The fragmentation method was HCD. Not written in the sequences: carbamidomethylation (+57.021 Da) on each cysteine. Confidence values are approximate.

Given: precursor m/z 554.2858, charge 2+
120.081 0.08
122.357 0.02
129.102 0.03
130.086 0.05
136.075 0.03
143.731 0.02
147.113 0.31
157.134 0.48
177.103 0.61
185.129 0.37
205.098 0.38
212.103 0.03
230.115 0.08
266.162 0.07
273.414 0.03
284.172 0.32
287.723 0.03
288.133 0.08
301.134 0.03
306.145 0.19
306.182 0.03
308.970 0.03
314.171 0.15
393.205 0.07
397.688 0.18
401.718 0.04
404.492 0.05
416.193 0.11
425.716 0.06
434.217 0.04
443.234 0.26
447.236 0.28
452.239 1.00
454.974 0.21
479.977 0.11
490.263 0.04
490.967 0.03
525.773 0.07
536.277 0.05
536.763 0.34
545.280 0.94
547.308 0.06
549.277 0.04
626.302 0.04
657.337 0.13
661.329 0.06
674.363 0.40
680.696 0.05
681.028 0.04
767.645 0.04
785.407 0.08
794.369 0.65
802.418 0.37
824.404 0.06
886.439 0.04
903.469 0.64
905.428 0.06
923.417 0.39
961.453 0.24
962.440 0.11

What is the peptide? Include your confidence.
GFTQQVYHK (prob. 0.99)

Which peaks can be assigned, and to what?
{"y1 +K": 147.113, "y2 +H": 284.172, "y3 +Y": 447.236, "y5 +QV": 674.363, "y6 +Q": 802.418, "y6^2+": 401.718, "y7 +T": 903.469, "y7^2+": 452.239, "y8^2+ +F": 525.773, "b2 +GF": 205.098, "b3 +T": 306.145, "b6 +QQV": 661.329, "b8 +YH": 961.453, "y1-18": 129.102, "y1-17": 130.086, "y2-18": 266.162, "y5-17": 657.337, "y6-17^2+": 393.205, "y7-17": 886.439, "y7-18^2+": 443.234, "b3-18": 288.133, "b4-18": 416.193, "a2": 177.103, "parent-18^2+": 545.280, "TQ-18 internal": 212.103, "TQ internal": 230.115, "F immonium": 120.081, "Y immonium": 136.075}

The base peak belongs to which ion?
That peak, m/z 452.239, is y7^2+: the last 7 residues (TQQVYHK), charge 2+.

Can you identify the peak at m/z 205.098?
You are looking at b2 at m/z 205.098, which corresponds to the first 2 residues (GF), charge 1+.

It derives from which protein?
La-related protein 1B (LARP1B, Q659C4), residues 706 to 714.